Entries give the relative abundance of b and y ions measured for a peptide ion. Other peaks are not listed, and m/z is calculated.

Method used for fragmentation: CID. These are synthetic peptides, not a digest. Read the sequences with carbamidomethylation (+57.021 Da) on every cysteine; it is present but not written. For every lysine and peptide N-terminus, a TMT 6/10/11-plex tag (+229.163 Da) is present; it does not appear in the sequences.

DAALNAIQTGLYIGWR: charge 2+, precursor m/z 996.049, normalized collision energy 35
345.197 67 b1
361.198 6 y2
416.234 48 b2
418.220 24 y3
487.271 76 b3
531.304 24 y4
547.293 12 y9++
600.355 61 b4
603.835 27 y10++
639.354 9 y11++
694.367 45 y5
696.375 6 y12++
714.398 100 b5
752.917 39 y13++
785.435 100 b6
788.436 9 y14++
807.451 18 y6
823.954 45 y15++
864.473 64 y7
898.520 97 b7
965.520 94 y8
1026.578 45 b8
1093.579 88 y9
1127.626 27 b9
1184.647 9 b10
1206.663 82 y10
1277.700 45 y11
1297.731 42 b11
1391.743 97 y12
1460.795 30 b12
1504.827 61 y13
1573.879 33 b13
1575.864 42 y14
1630.900 9 b14
1646.901 45 y15
1816.979 18 b15

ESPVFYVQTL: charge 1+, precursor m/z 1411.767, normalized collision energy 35
446.245 5 b2
543.298 1 b3
642.366 27 b4
789.434 48 b5
952.498 86 b6
966.529 5 y8
1051.566 100 b7
1053.562 6 y9
1179.625 75 b8
1280.672 64 b9

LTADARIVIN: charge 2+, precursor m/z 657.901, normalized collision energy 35
343.254 19 b1
345.213 6 y3
400.735 4 y7++
444.302 12 b2
458.297 3 y4
515.339 8 b3
614.398 8 y5
630.366 100 b4
685.436 97 y6
701.403 22 b5
800.462 10 y7
871.500 17 y8
972.547 48 y9
1069.657 1 b8

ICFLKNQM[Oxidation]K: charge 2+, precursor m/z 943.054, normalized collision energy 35
343.254 27 b1
376.276 59 y1
503.285 27 b2
523.311 18 y2
560.851 6 b5++
617.873 8 b6++
650.353 44 b3
651.370 31 y3
681.902 9 b7++
691.915 6 y7++
755.420 45 b8++
763.437 45 b4
765.413 37 y4
771.930 68 y8++
1120.695 100 b5
1122.671 21 y5
1234.738 47 b6
1235.755 44 y6
1362.797 51 b7
1382.823 16 y7
1509.832 24 b8
1542.854 28 y8

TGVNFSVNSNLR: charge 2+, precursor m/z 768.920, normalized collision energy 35
288.203 6 y2
331.218 28 b1
388.239 39 b2
395.214 1 y7++
402.246 6 y3
487.308 52 b3
489.278 16 y4
601.351 64 b4
603.321 27 y5
702.389 22 y6
748.419 64 b5
789.421 50 y7
835.451 59 b6
934.520 61 b7
936.490 46 y8
1048.562 34 b8
1050.533 100 y9
1135.594 14 b9
1149.601 16 y10
1206.623 73 y11
1249.637 30 b10
1362.721 31 b11

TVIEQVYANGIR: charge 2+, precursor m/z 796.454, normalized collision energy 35
288.203 2 y2
331.218 54 b1
345.224 8 y3
430.286 66 b2
459.267 10 y4
460.751 1 y8++
525.272 2 y9++
530.305 19 y5
543.370 60 b3
672.413 84 b4
693.368 55 y6
800.472 44 b5
899.540 81 b6
920.495 90 y8
1049.537 100 y9
1062.603 36 b7
1133.640 28 b8
1162.621 94 y10
1247.683 14 b9
1261.690 69 y11
1304.705 15 b10
1417.789 22 b11

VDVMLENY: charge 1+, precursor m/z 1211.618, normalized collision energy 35
444.266 41 b2
543.334 33 b3
674.374 58 b4
787.459 59 b5
916.501 100 b6
1030.544 67 b7